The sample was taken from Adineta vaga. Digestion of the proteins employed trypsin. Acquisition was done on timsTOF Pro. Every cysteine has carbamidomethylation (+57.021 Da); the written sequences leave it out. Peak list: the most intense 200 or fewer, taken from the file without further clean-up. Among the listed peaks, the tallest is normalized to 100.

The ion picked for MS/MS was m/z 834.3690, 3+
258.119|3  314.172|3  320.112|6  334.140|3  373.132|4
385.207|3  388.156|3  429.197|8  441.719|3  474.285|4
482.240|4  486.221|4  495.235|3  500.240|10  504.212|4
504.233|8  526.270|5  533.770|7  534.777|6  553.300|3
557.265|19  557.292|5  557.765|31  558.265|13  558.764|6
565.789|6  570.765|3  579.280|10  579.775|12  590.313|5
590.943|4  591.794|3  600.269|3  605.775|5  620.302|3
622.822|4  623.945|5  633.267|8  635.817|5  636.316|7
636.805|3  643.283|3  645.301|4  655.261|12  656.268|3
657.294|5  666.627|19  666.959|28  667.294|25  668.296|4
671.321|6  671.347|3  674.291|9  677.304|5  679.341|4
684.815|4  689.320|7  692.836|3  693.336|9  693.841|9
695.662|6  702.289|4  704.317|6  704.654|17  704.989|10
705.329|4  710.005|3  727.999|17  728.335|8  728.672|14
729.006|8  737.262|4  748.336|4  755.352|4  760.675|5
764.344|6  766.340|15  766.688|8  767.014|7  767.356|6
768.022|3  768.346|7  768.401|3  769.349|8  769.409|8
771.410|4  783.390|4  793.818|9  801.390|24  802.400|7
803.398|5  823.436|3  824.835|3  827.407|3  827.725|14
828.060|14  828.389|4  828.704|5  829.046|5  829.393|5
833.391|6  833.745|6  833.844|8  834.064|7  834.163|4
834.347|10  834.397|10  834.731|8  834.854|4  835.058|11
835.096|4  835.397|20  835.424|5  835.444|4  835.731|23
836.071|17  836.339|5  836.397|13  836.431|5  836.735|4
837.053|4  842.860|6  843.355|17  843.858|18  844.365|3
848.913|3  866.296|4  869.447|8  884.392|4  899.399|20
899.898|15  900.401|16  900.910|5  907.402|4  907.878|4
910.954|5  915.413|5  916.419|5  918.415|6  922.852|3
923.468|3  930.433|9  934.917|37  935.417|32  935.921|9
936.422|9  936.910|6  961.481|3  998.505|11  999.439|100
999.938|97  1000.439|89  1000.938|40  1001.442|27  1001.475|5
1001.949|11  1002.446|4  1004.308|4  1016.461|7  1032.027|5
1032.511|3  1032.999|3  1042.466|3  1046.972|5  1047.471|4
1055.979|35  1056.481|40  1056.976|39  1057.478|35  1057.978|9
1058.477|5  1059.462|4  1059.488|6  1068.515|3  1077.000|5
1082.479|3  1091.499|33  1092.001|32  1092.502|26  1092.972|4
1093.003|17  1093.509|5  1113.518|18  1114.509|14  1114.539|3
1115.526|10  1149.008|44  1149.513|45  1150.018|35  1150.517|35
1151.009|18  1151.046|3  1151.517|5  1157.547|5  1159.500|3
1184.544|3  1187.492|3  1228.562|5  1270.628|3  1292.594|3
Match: IACWCKPEACHGDVLAEIADAD
How sure: 65%
Next best: IACWCKPEACHGDVLAELADAD - 25%
Peak labels (first sequence):
314.172	internal LAE
320.112	y(3)
373.132	y(4)-18
385.207	internal GDVL
429.197	internal EIAD
486.221	y(5)-18
504.233	y(5)
633.267	y(6)
704.317	y(7)
828.704	p-17^3
829.046	p-17^3 13C
842.860	b(14)^2
899.399	b(15)^2
899.898	b(15)^2 13C
900.401	b(15)^2 13C2
900.910	b(15)^2 13C3
916.419	b(7)
934.917	b(16)^2
935.417	b(16)^2 13C
935.921	b(16)^2 13C2
936.422	b(16)^2 13C3
999.439	b(17)^2
999.938	b(17)^2 13C
1000.439	b(17)^2 13C2
1000.938	b(17)^2 13C3
1046.972	b(18)-18^2
1047.471	b(18)-18^2 13C
1055.979	b(18)^2
1056.481	b(18)^2 13C
1056.976	b(18)^2 13C2
1057.478	b(18)^2 13C3
1082.479	b(19)-18^2
1091.499	b(19)^2
1092.001	b(19)^2 13C
1092.502	b(19)^2 13C2
1093.003	b(19)^2 13C3
1149.008	b(20)^2
1149.513	b(20)^2 13C
1150.018	b(20)^2 13C2
1150.517	b(20)^2 13C3
1184.544	b(21)^2
Likely also present: DGFQCEEPDDWLR (2+, m/z 833.84): y(3) 474.285, b(6) 737.262, y(6) 801.390, b(7) 866.296, y(7) 930.433